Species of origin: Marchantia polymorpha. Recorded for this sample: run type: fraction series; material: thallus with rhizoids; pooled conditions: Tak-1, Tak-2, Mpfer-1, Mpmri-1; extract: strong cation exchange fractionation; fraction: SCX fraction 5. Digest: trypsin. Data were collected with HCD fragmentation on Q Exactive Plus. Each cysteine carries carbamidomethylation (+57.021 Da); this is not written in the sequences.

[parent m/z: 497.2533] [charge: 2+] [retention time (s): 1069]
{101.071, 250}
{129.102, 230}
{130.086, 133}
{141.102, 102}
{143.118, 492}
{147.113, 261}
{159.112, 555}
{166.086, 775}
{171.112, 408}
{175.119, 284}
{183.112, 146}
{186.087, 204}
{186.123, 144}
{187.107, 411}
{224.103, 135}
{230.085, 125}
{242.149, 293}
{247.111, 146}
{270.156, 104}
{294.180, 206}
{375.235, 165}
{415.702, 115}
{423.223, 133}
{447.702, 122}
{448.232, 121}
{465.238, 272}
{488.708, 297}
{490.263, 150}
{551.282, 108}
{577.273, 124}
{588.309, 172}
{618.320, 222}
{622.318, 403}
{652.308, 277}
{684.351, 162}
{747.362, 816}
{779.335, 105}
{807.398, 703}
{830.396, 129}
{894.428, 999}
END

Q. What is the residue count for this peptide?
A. The peptide has 9 residues.

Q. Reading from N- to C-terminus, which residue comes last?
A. K = lysine.

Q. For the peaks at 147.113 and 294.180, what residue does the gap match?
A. With a residue mass of 147.068, phenylalanine (F) matches the gap of 147.067.

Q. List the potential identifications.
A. VSGQAQEFK
Est. probability: 99%

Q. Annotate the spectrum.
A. 101.07 immonium Q, 129.10 y1-18, 130.09 y1-17, 147.11 y1, 159.11 a2, 187.11 b2, 294.18 y2, 423.22 y3, 551.28 y4, 622.32 y5, 807.40 y7, 894.43 y8
Probably mixed in: VM[Oxidation]EQDSLR, charge 2, m/z 497.24; its peaks: 175.12 y1, 247.11 b2, 375.24 y3, 490.26 y4, 618.32 y5, 747.36 y6